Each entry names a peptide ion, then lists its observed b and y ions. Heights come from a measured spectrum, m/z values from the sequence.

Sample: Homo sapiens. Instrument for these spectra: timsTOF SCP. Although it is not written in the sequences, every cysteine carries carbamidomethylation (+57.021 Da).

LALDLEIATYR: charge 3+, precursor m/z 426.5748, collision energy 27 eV
338.182	55	y2
413.239	100	b4
439.230	93	y3
510.267	38	y4
526.324	64	b5
623.351	51	y5
655.366	71	b6
980.505	87	y8

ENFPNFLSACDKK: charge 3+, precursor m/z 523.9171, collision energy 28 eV
354.671	98	y6^2+
550.265	100	y4
590.295	100	y10^2+
602.257	64	b5
708.334	100	y6
749.325	66	b6
821.419	92	y7
968.487	40	y8
1082.530	50	y9

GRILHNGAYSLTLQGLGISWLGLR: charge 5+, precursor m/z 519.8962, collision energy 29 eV
345.224	100	y3
410.233	55	b8^2+
458.309	66	y4
491.764	47	b9^2+
535.281	62	b10^2+
577.357	66	b5
591.823	58	b11^2+
642.346	39	b12^2+
644.388	53	y5
691.400	35	b6
731.420	43	y6
791.428	46	b15^2+
819.458	61	b8
847.970	46	b16^2+
901.525	20	y8
982.522	23	b9
1182.638	26	b11
1199.690	25	y11

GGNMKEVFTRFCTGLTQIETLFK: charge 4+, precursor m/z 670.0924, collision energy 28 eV
375.723	52	y6^2+
490.277	55	y8^2+
508.313	55	y4
637.356	37	y5
714.332	68	b12^2+
750.440	8	y6
764.855	19	b13^2+
793.366	69	b14^2+
849.908	52	b15^2+
900.432	59	b16^2+
964.456	100	b9
964.461	32	b17^2+
979.546	18	y8

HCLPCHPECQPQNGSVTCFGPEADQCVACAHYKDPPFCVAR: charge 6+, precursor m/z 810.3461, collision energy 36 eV
545.279	97	y9^2+
596.228	65	b9^2+
660.258	100	b10^2+
749.376	17	y6
772.813	58	b12^2+
846.393	40	y14^2+
846.429	50	y7
975.942	55	y16^2+
1097.485	54	y18^2+
1133.004	57	y19^2+
1319.508	7	b10
1348.096	81	y23^2+

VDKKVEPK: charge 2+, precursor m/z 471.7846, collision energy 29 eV
244.166	64	y2
471.293	100	b4
472.277	44	y4
570.361	89	b5
600.372	78	y5
699.404	47	b6
728.466	63	y6
843.493	59	y7

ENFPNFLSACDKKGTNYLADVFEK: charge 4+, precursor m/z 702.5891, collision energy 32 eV
244.093	77	b2
391.161	100	b3
522.292	48	y4
708.356	67	y6
855.401	54	b15^2+
929.954	54	y16^2+

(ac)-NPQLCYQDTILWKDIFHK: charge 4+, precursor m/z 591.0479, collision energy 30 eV
284.172	46	y2
431.240	100	y3
487.266	56	y7^2+
495.256	74	b4
543.808	48	y8^2+
544.324	26	y4
650.874	39	y10^2+
659.351	36	y5
708.388	55	y11^2+
772.417	65	y12^2+
787.446	41	y6
853.949	78	y13^2+

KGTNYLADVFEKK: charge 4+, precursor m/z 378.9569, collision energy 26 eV
287.171	65	b3
404.250	61	y3
418.729	100	y7^2+
551.319	55	y4
564.278	52	b5
836.451	35	y7

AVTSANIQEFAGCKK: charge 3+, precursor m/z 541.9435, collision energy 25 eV
492.260	30	y4
633.319	95	y11^2+
676.835	100	y12^2+
727.359	70	y13^2+
967.467	47	y8
1080.551	22	y9

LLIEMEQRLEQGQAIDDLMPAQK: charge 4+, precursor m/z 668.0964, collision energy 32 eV
227.175	66	b2
340.259	75	b3
346.208	46	y3
443.261	90	y4
469.302	58	b4
574.302	55	y5
687.386	100	y6
692.369	92	b11^2+
707.853	61	y13^2+
802.413	49	y7
876.969	53	b15^2+
917.440	24	y8
1013.545	73	b8

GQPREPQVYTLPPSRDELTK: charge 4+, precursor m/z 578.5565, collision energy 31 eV
248.160	49	y2
361.245	34	y3
424.727	69	y7^2+
439.241	25	b4
473.254	65	y8^2+
521.780	100	y9^2+
568.284	38	b5
578.322	48	y10^2+
605.314	26	y5
628.846	60	y11^2+
710.378	61	y12^2+
759.912	31	y13^2+
793.395	35	b7
848.447	54	y7
892.464	39	b8
945.500	12	y8
1042.553	29	y9
1256.684	5	y11